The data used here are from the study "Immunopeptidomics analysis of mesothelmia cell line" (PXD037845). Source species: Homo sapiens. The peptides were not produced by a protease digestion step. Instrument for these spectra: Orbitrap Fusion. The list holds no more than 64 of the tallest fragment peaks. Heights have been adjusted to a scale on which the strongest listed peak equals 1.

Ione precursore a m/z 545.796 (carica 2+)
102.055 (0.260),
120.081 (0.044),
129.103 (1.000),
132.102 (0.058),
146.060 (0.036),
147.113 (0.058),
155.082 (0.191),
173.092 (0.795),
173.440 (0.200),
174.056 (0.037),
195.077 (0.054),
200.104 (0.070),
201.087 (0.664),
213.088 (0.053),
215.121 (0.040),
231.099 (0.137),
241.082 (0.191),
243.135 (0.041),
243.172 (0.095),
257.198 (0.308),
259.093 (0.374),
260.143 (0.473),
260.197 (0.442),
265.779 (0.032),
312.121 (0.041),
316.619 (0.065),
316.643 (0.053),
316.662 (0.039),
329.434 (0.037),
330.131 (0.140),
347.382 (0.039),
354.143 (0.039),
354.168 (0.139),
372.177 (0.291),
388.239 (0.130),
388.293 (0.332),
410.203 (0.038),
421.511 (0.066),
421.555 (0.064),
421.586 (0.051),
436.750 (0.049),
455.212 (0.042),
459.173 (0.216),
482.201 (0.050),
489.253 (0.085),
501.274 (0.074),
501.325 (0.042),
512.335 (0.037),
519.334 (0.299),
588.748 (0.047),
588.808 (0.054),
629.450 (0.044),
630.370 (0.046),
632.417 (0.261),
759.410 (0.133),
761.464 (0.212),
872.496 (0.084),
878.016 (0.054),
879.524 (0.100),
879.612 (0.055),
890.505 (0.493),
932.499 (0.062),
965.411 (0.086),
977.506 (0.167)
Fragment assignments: y1 +I = 132.102 | y2 +K = 260.197 | y3 +K = 388.293 | y4 +M = 519.334 | y5 +I = 632.417 | y6 +E = 761.464 | y7 +E = 890.505 | b2 +AE = 201.087 | b3 +E = 330.131 | b4 +E = 459.173 | y2-NH3 = 243.172 | y4-H2O = 501.325 | y7-H2O = 872.496 | y7-H2O^2 = 436.750 | y8-H2O^2 = 501.274 | b3-H2O = 312.121 | a2 = 173.092 | int(EE-CO) = 231.099 | int(EE-H2O) = 241.082 | int(EI) = 243.135 | int(KK) = 257.198 | int(EE) = 259.093 | int(MK) = 260.143 | int(EEI-H2O) = 354.168 | int(EEI) = 372.177 | int(MKK) = 388.239 | imm. E = 102.055
Best candidate: AEEEIMKKI (99%)
PTMs: none
Theoretical neutral mass: 1089.5740 Da
Bond coverage: 7 of 8
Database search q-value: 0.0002
Protein's organism: Homo sapiens
Order taken from the database: A1-E2